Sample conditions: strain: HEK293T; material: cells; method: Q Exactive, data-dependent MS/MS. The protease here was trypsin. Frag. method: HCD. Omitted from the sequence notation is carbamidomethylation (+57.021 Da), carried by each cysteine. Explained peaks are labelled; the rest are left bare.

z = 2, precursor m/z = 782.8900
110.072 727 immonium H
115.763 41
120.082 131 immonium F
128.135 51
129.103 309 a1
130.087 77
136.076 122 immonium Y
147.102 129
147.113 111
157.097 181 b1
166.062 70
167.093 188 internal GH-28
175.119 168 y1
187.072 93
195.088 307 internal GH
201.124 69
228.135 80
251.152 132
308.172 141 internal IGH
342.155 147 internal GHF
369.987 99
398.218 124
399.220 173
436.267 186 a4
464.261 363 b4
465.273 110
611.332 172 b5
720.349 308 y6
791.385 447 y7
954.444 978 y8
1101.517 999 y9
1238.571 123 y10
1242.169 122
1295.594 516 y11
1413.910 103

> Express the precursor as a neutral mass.
1563.765 Da; that is (m/z − 1.00728) times 2.

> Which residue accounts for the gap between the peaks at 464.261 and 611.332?
A residue mass of 147.068, that of phenylalanine (F), matches the observed gap of 147.071.

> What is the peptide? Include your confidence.
[Carbamyl]-IIGHFYASQMAQR - confident, 99%

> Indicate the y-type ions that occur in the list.
y1, y6, y7, y8, y9, y10 and y11.

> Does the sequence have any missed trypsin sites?
No site was missed.

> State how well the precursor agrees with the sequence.
Error in ppm: +2.4 (calculated m/z 782.8881).